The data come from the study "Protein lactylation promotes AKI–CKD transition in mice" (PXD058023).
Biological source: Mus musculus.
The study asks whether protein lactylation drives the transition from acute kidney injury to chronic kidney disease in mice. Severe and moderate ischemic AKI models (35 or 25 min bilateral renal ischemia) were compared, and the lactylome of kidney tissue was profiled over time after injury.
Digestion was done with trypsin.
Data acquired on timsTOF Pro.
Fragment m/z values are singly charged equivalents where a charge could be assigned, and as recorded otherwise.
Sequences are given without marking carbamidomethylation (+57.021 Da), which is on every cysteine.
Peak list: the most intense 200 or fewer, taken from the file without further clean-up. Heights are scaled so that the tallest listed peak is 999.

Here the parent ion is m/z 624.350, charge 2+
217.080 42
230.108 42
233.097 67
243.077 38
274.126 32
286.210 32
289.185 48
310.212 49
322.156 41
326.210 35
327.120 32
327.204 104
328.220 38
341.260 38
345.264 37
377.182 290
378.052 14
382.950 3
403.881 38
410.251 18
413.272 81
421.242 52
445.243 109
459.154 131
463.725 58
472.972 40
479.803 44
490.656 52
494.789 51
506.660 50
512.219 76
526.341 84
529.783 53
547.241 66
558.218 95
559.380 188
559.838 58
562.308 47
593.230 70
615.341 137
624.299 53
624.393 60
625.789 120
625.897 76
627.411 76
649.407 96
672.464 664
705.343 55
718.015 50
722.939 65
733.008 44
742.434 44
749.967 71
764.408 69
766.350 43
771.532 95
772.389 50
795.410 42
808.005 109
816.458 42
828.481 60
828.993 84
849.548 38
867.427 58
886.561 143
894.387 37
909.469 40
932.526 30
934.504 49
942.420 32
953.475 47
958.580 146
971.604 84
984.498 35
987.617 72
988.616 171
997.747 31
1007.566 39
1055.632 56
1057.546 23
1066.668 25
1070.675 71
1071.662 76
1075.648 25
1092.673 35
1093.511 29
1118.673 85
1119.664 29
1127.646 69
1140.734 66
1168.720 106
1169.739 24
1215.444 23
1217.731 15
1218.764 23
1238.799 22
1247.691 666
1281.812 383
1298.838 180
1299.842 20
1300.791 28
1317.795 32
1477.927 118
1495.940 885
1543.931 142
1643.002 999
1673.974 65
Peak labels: 559.380 -> y4+ | 672.464 -> y5+ +L | 771.532 -> y6+ +V | 886.561 -> y7+ +D | 987.617 -> y8+ +T | 328.220 -> y3-NH3+ | 243.077 -> b2-H2O+ | 459.154 -> b4-H2O+ | 558.218 -> b5-H2O+ | 984.498 -> b8-H2O+ | 233.097 -> a2+ | 615.341 -> prec-H2O++ | 1247.691 -> prec+
Putative IDs:
1. EMTDVLK(hib)VVK (good, 90%)
Modified residues: hydroxyisobutyrylation on K7; Theoretical neutral mass: 1246.6843 Da; Intensity explained: 24%; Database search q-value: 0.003; Observed mass: 1246.685 Da; Stretches of unproven order: E1-M2, K7-K10